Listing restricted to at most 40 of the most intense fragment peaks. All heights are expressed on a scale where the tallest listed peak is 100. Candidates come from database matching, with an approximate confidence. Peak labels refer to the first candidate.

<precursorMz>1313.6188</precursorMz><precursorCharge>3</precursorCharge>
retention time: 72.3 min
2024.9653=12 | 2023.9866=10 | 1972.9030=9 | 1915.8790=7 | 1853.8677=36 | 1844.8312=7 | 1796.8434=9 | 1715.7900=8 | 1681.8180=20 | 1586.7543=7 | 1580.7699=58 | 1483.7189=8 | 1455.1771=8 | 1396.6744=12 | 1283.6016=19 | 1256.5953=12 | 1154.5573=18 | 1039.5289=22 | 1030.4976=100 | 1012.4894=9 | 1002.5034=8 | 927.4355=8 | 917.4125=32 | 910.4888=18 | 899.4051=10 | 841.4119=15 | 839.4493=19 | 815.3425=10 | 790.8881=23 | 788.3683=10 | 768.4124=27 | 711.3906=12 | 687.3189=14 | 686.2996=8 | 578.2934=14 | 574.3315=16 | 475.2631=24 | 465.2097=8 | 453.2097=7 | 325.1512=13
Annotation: 1030.4976 b(10) | 1580.7699 y(15) | 1853.8677 y(18) | 917.4125 b(9) | 768.4124 y(7) | 475.2631 y(4) | 790.8881 y(15)(2+) | 1039.5289 y(10) | 1681.8180 y(16) | 1283.6016 y(12) | 839.4493 y(8) | 1154.5573 y(11) | 910.4888 y(9) | 574.3315 y(5) | 841.4119 y(16)(2+) | 687.3189 b(7) | 578.2934 int. PHTEI | 325.1512 b(4) | 1396.6744 y(13) | 1256.5953 b(12) | 711.3906 y(6) | 2023.9866 y(20) | 899.4051 b(9)-H2O | 788.3683 b(8) | 1796.8434 y(17) | 1972.9030 b(20) | 1012.4894 y(20)(2+) | 1483.7189 y(14) | 465.2097 int. PHTE | 1715.7900 b(17) | 1455.1771 y(29)(2+) | 1002.5034 a(10) | 927.4355 y(18)(2+) | 1844.8312 b(18) | 1915.8790 b(19) | 453.2097 b(5) | 1586.7543 b(16)
Ranking:
* (-17.03)-QAAAQPHTEIPEGTTAEEAGIGDTPSLEDEAAGHVTQAR	99%
Formula: C164H256N48O65
Bonds covered: 27 of 38
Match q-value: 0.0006
Organism: Homo sapiens
Precursor neutral mass: 3937.835 Da
Order taken from the database: Q1-A4, P6-H7, P11-E12, G13-A16, T36-R39

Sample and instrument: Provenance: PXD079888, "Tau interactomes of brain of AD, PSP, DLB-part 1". Sample origin: Homo sapiens. Recorded for this sample: material: postmortem brain; clinical group: dementia with Lewy bodies; treatment: pull-down with T18 anti-misfolded tau antibody. The protein sample was treated with trypsin for digestion. Precursors were fragmented using HCD; instrument: Q Exactive.